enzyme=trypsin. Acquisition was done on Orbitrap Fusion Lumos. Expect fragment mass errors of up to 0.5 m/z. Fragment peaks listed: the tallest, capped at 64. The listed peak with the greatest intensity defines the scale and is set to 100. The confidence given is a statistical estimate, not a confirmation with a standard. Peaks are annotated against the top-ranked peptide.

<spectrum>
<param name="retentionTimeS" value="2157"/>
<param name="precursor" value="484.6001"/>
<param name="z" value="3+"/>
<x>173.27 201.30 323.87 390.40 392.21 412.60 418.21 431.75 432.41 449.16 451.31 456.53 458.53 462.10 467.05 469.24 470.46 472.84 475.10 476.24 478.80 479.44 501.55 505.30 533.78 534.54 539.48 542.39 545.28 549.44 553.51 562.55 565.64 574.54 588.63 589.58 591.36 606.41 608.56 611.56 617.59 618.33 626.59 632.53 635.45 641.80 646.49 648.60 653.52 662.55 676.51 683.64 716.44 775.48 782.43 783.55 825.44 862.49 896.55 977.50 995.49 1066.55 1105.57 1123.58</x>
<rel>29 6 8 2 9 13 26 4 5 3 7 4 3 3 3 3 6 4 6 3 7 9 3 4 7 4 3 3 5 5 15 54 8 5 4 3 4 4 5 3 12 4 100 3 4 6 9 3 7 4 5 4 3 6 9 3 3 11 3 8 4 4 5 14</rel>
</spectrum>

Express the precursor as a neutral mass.
1450.778 Da, obtained as 3 × (m/z − 1.00728).

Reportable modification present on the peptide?
Modifications to report: none.

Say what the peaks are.
173.27: a2, 201.30: b2, 323.87: y5^2, 418.21: y11^3, 431.75: y7^2, 505.30: y8^2, 533.78: y9^2, 553.51: y10-H2O^2, 562.55: y10^2, 617.59: y11-H2O^2, 626.59: y11^2, 646.49: y5, 653.52: b12^2, 775.48: y6, 862.49: y7, 1066.55: y9, 1105.57: y10-H2O, 1123.58: y10

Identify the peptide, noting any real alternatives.
TVKGGFSETRIEK
ID confidence: firm, 99%

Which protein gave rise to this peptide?
Band 4.1-like protein 1 isoform X1 (EPB41L1, A0ABM5G606), residues 1837 to 1849.

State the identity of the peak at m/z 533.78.
That's y9^2 at m/z 533.78, in other words the last 9 residues (GFSETRIEK), charge 2+.

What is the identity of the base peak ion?
m/z 626.59 is labelled y11^2, which refers to the last 11 residues (KGGFSETRIEK), charge 2+.